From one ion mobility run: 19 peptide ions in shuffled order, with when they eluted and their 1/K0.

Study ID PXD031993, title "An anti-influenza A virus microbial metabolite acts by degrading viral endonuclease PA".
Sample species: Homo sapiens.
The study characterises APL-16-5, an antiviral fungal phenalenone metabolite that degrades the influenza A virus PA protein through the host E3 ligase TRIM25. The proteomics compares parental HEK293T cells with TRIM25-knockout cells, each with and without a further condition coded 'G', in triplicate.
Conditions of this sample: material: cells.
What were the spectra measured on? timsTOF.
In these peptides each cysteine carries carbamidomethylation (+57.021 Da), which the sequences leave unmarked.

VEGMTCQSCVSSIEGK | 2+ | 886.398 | 26.9 min | 1.096
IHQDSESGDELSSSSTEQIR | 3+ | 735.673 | 17.2 min | 0.929
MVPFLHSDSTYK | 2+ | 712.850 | 37.2 min | 0.989
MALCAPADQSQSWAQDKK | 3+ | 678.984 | 30.4 min | 0.933
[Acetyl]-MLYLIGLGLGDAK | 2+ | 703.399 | 89.1 min | 0.999
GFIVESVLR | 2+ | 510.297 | 57.3 min | 0.859
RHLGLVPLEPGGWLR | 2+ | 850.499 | 57.8 min | 1.105
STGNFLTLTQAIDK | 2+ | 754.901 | 62.5 min | 1.042
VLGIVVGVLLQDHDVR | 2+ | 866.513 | 75.5 min | 1.197
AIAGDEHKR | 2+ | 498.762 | 1.8 min | 0.851
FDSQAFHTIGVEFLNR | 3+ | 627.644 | 66.7 min | 0.862
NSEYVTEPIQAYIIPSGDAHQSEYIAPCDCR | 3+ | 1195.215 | 62.9 min | 1.129
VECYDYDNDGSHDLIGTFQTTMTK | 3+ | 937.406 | 57.2 min | 1.033
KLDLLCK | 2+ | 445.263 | 23.5 min | 0.806
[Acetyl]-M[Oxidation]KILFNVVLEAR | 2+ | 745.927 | 60.8 min | 1.047
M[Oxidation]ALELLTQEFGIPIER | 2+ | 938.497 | 82.5 min | 1.159
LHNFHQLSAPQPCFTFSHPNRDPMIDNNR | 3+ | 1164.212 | 41.3 min | 1.144
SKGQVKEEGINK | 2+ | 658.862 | 6.5 min | 0.967
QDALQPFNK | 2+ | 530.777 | 35.1 min | 0.887